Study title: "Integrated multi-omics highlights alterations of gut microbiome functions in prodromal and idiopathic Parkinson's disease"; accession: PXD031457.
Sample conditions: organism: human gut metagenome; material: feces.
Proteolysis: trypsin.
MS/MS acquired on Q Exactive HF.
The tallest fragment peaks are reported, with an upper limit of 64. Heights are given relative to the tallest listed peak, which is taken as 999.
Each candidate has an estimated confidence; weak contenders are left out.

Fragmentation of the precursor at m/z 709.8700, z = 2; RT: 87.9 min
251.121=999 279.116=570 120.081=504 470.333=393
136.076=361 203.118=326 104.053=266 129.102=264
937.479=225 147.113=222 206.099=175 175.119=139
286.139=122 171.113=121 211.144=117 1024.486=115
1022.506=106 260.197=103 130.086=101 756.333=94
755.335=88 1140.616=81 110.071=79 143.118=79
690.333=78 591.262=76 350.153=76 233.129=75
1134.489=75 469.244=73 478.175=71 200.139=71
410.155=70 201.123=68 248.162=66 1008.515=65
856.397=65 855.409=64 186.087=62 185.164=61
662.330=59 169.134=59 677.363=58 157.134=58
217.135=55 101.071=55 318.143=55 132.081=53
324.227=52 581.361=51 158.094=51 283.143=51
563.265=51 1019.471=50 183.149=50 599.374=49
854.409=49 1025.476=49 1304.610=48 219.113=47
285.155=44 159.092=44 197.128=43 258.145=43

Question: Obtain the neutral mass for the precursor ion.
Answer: With 1.00728 as the proton mass, (m/z − 1.00728) × 2 = 1417.725 Da.

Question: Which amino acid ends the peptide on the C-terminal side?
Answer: Lysine, i.e. K.

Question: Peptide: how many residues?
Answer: The peptide is 12 residues long.

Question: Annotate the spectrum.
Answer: {"147.11": "y1", "260.20": "y2", "470.33": "y4", "599.37": "y5", "1140.62": "y10", "279.12": "b2", "350.15": "b3", "129.10": "y1-H2O", "130.09": "y1-NH3", "581.36": "y5-H2O", "251.12": "a2", "183.15": "internal-PL-CO", "186.09": "internal-AN", "211.14": "internal-PL", "219.11": "internal-FA", "324.23": "internal-PLI", "101.07": "Imm-Q", "104.05": "Imm-M", "120.08": "Imm-F"}

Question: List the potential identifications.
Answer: MFANDQLEPLIK (confidence 99%)

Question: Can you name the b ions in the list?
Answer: b2 and b3.